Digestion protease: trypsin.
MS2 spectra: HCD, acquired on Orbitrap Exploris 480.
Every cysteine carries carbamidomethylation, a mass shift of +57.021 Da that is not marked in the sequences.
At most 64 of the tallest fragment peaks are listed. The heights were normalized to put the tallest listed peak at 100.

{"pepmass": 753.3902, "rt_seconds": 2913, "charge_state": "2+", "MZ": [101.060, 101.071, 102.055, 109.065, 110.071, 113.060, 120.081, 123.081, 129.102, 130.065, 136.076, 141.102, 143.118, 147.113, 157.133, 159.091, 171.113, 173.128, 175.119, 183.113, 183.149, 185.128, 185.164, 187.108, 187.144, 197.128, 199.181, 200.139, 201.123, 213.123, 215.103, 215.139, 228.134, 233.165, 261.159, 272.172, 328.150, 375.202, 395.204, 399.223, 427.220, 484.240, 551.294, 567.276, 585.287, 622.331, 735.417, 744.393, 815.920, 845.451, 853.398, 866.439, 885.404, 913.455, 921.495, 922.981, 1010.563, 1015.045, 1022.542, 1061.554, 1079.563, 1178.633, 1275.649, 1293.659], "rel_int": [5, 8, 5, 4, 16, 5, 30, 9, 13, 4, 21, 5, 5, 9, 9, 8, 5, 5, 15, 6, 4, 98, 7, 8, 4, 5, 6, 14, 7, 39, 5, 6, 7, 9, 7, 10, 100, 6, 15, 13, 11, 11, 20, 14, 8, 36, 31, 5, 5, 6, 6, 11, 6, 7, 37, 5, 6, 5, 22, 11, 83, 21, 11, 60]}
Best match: [+26.0157]-SVDVGTWIAGVGYR
ID confidence: 55%
Precursor neutral mass: 1504.766 Da
Marked peaks:
136.076 immonium Y
159.091 immonium W
175.119 y1
185.128 a2
187.108 internal VD-CO
213.123 b2
215.103 internal VD
228.134 internal AGV
328.150 b3
395.204 y3
399.223 a4
427.220 b4
484.240 b5
551.294 y5
567.276 b6-H2O
585.287 b6
622.331 y6
735.417 y7
866.439 b8-H2O
921.495 y8
1022.542 y9
1061.554 y10-H2O
1079.563 y10
1178.633 y11
1275.649 y12-H2O
1293.659 y12